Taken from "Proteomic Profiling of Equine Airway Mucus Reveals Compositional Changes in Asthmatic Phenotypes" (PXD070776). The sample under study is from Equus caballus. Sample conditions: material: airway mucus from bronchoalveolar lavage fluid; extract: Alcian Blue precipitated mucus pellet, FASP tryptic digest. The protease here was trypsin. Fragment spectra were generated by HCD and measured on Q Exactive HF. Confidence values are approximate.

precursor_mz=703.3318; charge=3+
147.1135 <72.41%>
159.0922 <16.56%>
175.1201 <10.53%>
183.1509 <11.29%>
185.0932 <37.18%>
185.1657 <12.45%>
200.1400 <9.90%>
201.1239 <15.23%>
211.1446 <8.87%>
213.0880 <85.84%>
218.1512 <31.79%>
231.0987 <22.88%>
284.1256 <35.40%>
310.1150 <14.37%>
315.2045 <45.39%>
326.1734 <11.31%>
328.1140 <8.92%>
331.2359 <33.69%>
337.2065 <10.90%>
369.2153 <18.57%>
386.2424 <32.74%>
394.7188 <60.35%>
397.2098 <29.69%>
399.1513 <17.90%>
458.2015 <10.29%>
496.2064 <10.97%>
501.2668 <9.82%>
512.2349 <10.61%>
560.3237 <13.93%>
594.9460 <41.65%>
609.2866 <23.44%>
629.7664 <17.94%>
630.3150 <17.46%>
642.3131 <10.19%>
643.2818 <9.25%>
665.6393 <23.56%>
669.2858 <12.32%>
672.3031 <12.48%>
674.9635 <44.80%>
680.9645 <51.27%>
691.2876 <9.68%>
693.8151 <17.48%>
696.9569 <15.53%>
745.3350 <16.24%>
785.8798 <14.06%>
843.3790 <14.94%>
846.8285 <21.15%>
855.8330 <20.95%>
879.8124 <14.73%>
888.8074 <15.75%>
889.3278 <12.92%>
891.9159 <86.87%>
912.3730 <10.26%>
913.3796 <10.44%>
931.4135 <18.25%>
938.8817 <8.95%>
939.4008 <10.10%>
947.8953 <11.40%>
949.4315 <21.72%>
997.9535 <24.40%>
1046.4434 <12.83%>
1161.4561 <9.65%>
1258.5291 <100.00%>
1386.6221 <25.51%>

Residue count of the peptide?
Length: 19 residues.

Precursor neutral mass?
2106.974 Da; that is (m/z − 1.00728) times 3.

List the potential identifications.
IPDPDAIKPDDWDEDAPAK (90%)

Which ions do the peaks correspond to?
y1 (147.1135) | y2 (218.1512) | y3 (315.2045) | y4 (386.2424) | y5 (501.2668) | y6 (630.3150) | y7 (745.3350) | y8 (931.4135) | y9 (1046.4434) | y10 (1161.4561) | y11 (1258.5291) | y11++ (629.7664) | y12 (1386.6221) | y12++ (693.8151) | y14++ (785.8798) | y15++ (843.3790) | y16++ (891.9159) | y16+++ (594.9460) | y17++ (949.4315) | y18++ (997.9535) | y18+++ (665.6393) | b2 (211.1446) | b3 (326.1734) | b6 (609.2866) | y2-H2O (200.1400) | y2-NH3 (201.1239) | y4-NH3 (369.2153) | a2 (183.1509) | int(PD-CO) (185.0932) | int(PD) (213.0880) | int(PDA) (284.1256) | int(DPD) (328.1140) | int(PDAI) (397.2098) | int(DPDA) (399.1513) | int(PDPDA) (496.2064) | W immonium (159.0922)